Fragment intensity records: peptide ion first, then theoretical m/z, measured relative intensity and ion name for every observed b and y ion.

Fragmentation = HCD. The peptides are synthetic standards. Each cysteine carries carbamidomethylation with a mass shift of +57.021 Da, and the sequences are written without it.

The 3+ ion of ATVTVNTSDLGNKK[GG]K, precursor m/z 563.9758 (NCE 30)
147.113  5 <y1>
173.092  23 <b2>
272.160  1 <b3>
344.709  1 <y5++>
373.208  5 <b4>
401.251  5 <y6++>
502.280  6 <y8++>
517.346  2 <y3>
552.804  14 <y9++>
609.826  58 <y10++>
631.389  2 <y4>
651.338  4 <b13++>
659.360  52 <y11++>
688.410  13 <y5>
709.884  100 <y12++>
759.418  47 <y13++>
801.494  11 <y6>
809.942  4 <y14++>
916.521  6 <y7>
1003.553  10 <y8>
1104.601  6 <y9>
1218.644  8 <y10>

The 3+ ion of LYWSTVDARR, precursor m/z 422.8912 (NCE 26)
175.119  3 <y1>
201.632  7 <y3++>
277.155  5 <b2>
359.204  3 <y6++>
402.257  4 <y3>
402.720  20 <y7++>
495.759  100 <y8++>
517.284  1 <y4>
577.291  34 <y9++>
804.432  1 <y7>

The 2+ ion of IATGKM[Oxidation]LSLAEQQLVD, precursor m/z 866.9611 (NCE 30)
185.128  39 <b2>
233.113  24 <y2>
286.176  12 <b3>
343.198  2 <b4>
346.197  5 <y3>
409.726  5 <b8++>
466.268  8 <b9++>
471.293  8 <b5>
474.256  17 <y4>
501.786  15 <b10++>
566.308  37 <b11++>
602.314  26 <y5>
618.328  24 <b6>
630.337  54 <b12++>
694.366  100 <b13++>
731.412  36 <b7>
750.908  40 <b14++>
800.442  21 <b15++>
818.444  40 <b8>
931.528  46 <b9>
1002.565  46 <b10>
1131.608  41 <b11>
1259.666  25 <b12>
1387.725  10 <b13>
1500.809  4 <b14>

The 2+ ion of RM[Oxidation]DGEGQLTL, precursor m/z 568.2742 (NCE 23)
132.102  7 <y1>
233.150  69 <y2>
304.144  1 <b2>
346.234  9 <y3>
395.661  19 <b7++>
419.171  2 <b3>
452.203  42 <b8++>
474.292  1 <y4>
476.192  2 <b4>
502.727  100 <b9++>
531.314  1 <y5>
605.235  11 <b5>
662.256  4 <b6>
790.315  64 <b7>
903.399  96 <b8>
1004.447  10 <b9>

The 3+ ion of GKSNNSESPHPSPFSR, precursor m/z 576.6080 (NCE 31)
175.119  5 <y1>
186.124  28 <b2>
253.640  4 <y4++>
273.156  4 <b3>
345.682  14 <y6++>
387.199  1 <b4>
402.678  1 <b8++>
414.212  10 <y7++>
451.204  1 <b9++>
462.738  7 <y8++>
501.242  2 <b5>
506.272  25 <y4>
519.734  15 <b10++>
570.775  4 <y10++>
593.304  9 <y5>
611.776  2 <b12++>
614.291  12 <y11++>
671.313  14 <y12++>
690.357  100 <y6>
717.316  2 <b7>
728.334  13 <y13++>
771.850  62 <y14++>
804.348  7 <b8>
827.416  6 <y7>
901.401  4 <b9>
924.469  13 <y8>
1011.501  5 <y9>
1038.460  7 <b10>
1140.543  2 <y10>

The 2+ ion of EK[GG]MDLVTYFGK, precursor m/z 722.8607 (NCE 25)
147.113  8 <y1>
204.134  31 <y2>
351.203  40 <y3>
372.188  25 <b2>
503.228  12 <b3>
514.266  30 <y4>
615.314  80 <y5>
618.255  4 <b4>
658.339  9 <y10++>
731.339  5 <b5>
827.466  23 <y7>
830.408  9 <b6>
931.455  7 <b7>
942.493  55 <y8>
1073.534  100 <y9>
1094.519  7 <b8>
1241.587  8 <b9>

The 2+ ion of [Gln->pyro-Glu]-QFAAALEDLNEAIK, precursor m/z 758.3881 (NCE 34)
147.113  11 <y1>
259.108  3 <b2>
260.197  6 <y2>
330.145  92 <b3>
331.234  11 <y3>
401.182  100 <b4>
460.277  7 <y4>
472.219  46 <b5>
574.320  12 <y5>
585.303  5 <b6>
687.404  13 <y6>
714.346  3 <b7>
802.430  24 <y7>
931.473  45 <y8>
1044.557  36 <y9>
1115.594  19 <y10>
1185.542  1 <b11>
1186.631  3 <y11>

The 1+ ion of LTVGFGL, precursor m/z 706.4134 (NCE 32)
189.123  100 <y2>
215.139  63 <b2>
336.192  82 <y3>
371.229  42 <b4>
393.213  40 <y4>
492.282  52 <y5>
518.297  24 <b5>

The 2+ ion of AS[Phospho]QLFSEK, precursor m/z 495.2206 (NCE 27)
147.113  29 <y1>
239.043  6 <b2>
276.155  11 <y2>
312.174  2 <y5++>
363.187  51 <y3>
367.101  3 <b3>
376.203  2 <y6++>
510.256  100 <y4>
623.340  87 <y5>
751.398  15 <y6>
918.397  4 <y7>

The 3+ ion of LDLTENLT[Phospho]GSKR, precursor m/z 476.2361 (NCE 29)
175.119  28 <y1>
229.118  100 <b2>
342.202  8 <b3>
390.246  9 <y3>
428.208  10 <y7++>
447.267  84 <y4>
492.729  19 <y8++>
543.253  44 <y9++>
599.795  71 <y10++>
657.308  34 <y11++>
984.451  14 <y8>

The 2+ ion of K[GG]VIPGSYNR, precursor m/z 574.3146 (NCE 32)
175.119  2 <y1>
342.214  11 <b2>
347.169  3 <y6++>
403.711  1 <y7++>
455.298  27 <b3>
596.279  4 <y5>
693.331  100 <y6>
806.416  35 <y7>
905.484  5 <y8>

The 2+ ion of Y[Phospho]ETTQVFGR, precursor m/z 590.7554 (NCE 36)
175.119  27 <y1>
232.140  45 <y2>
373.080  31 <b2>
379.209  86 <y3>
474.127  13 <b3>
478.277  67 <y4>
606.336  46 <y5>
707.383  61 <y6>
808.431  100 <y7>
937.474  8 <y8>

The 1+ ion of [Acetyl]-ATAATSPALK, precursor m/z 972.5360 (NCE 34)
147.113  2 <y1>
215.103  3 <b2>
260.197  7 <y2>
286.140  21 <b3>
331.234  2 <y3>
357.177  31 <b4>
428.287  100 <y4>
458.225  16 <b5>
515.319  24 <y5>
545.257  10 <b6>
616.366  15 <y6>
687.404  9 <y7>
713.346  5 <b8>
758.441  4 <y8>
859.488  5 <y9>